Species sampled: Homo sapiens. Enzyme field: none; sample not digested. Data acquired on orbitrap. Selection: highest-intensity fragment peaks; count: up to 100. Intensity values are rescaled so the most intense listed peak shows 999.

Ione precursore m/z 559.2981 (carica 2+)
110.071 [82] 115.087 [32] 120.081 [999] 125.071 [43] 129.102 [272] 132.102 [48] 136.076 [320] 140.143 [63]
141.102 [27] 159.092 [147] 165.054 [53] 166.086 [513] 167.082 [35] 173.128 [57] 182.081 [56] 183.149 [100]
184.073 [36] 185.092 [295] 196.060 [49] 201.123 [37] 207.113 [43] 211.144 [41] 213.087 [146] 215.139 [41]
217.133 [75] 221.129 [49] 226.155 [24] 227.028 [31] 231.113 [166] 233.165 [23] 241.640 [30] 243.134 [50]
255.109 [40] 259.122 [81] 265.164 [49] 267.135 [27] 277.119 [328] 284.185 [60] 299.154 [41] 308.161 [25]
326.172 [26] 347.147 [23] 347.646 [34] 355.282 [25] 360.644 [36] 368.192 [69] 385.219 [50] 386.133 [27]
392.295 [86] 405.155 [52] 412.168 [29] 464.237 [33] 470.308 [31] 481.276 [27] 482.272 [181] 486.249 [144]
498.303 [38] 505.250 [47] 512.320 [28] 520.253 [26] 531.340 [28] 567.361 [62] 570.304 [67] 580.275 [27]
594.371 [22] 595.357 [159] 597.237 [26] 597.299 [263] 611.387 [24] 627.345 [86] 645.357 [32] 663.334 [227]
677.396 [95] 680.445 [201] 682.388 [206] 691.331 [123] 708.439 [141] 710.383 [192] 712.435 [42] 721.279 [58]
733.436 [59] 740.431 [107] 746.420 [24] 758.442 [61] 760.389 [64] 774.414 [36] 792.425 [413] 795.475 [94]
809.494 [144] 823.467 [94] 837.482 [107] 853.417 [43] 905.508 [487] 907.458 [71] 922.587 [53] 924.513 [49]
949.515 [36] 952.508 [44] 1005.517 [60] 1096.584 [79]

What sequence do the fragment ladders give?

The precursor ion (m/z 559.2981, charge 2+) has a neutral mass of 1116.582 Da.

y series from the C-terminal end, starting value H2O + H+ (19.018):
y1 166.086: +147.068 = F
y ion 677.396: +511.310 = an unresolved gap
y ion 792.425: +115.029 = D
y ion 905.508: +113.083 = L/I
The whole peptide (MH+) lies 212.08 above the last y ion, matching possibly D + P

b series from the N-terminal end, starting value H+ (1.007):
b2 213.087: +212.080 = possibly D + P
b3 326.172: +113.085 = L/I
b5 597.299: +271.127 = possibly D + R
b6 710.383: +113.084 = L/I
b7 823.467: +113.084 = L/I
b8 952.508: +129.041 = E
End of the b ladder to MH+ - H2O: 147.07 = F

Joining the ladders at b 597.299 and y 677.396: 156.10 = R

What the steps support is <212.080>LDRLLEF; they leave the rest open. Each L may be isoleucine.

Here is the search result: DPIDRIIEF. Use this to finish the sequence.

212.080 = DP (calculated 212.080)
Calculated mass 1116.582 Da; observed 1116.582 Da.

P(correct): 0.99
Peaks accounted for:
120.081 → immonium F
166.086 → y1
905.508 → y7
792.425 → y6
277.119 → y2-H2O
185.092 → a2
597.299 → b5
682.388 → a6
710.383 → b6
482.272 → internal-PIDR
595.357 → internal-PIDRI
213.087 → b2
708.439 → internal-PIDRII
183.149 → internal-PI-CO
677.396 → y5
795.475 → a7
823.467 → b7
243.134 → internal-IE
385.219 → internal-IDR
924.513 → a8
952.508 → b8
215.139 → internal-IE-CO
299.154 → b5^2
211.144 → internal-PI
498.303 → internal-IDRI
774.414 → y6-H2O
512.320 → internal-RIIE
580.275 → b5-NH3
326.172 → b3
308.161 → b3-H2O